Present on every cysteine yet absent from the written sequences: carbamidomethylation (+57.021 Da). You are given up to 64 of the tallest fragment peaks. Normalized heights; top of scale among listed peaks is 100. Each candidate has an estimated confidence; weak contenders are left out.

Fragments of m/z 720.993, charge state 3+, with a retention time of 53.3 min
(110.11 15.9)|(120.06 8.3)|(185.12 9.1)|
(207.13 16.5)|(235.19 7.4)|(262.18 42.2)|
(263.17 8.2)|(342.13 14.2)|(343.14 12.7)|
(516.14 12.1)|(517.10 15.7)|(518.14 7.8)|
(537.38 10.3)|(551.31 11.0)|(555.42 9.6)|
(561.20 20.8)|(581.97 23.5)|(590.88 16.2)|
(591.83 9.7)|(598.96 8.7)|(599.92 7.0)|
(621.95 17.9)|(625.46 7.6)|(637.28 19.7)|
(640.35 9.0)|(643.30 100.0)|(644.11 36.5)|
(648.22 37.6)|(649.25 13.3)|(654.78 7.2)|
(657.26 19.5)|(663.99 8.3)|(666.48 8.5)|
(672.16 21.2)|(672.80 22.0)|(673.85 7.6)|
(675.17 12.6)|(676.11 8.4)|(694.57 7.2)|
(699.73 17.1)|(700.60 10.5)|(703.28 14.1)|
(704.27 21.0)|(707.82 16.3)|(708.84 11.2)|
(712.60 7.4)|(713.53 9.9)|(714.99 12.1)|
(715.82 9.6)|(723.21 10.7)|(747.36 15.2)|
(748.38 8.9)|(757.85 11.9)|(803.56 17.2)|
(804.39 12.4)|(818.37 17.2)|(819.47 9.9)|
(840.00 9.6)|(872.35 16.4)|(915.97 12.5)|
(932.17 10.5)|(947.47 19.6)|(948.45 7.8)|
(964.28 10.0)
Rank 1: FSPSHSSM[+15.9949]SHLEAVSPSDSR
How sure: confident, 99%
Next best: none close
Formula: C89H137N27O34S
Theoretical neutral mass: 2159.9542 Da
Explained intensity: 48%
Backbone bonds with an ion: 11 of 19
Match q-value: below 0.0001
Measured neutral mass: 2159.957 Da
Residues whose order the peaks leave open: F1-S2, P3-S4, S7-H10, P16-D18, S19-R20
Matched peaks:
| m/z | ion |
|---|---|
| 643.30 | b6 |
| 262.18 | y2 |
| 648.22 | y6 |
| 644.11 | b6 isotope |
| 672.16 | b12²⁺ or y19³⁺ |
| 561.20 | y5 |
| 947.47 | y9 |
| 803.56 | y15²⁺ |
| 818.37 | y8 |
| 207.13 | a2 |
| 872.35 | y16²⁺ |
| 110.11 | H immonium |
| 747.36 | y7 |
| 649.25 | y6 isotope |
| 714.99 | p-H2O³⁺ |
| 551.31 | b10²⁺ |
| 964.28 | b9 or y18²⁺ |
| 819.47 | y8 isotope |
| 748.38 | y7 isotope |
| 120.06 | F immonium |
| 948.45 | y9 isotope |
| 235.19 | b2 |

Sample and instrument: Proteolysis was carried out with trypsin. Fragmentation was done with HCD. The fragment scans are low resolution (about ±0.5 m/z).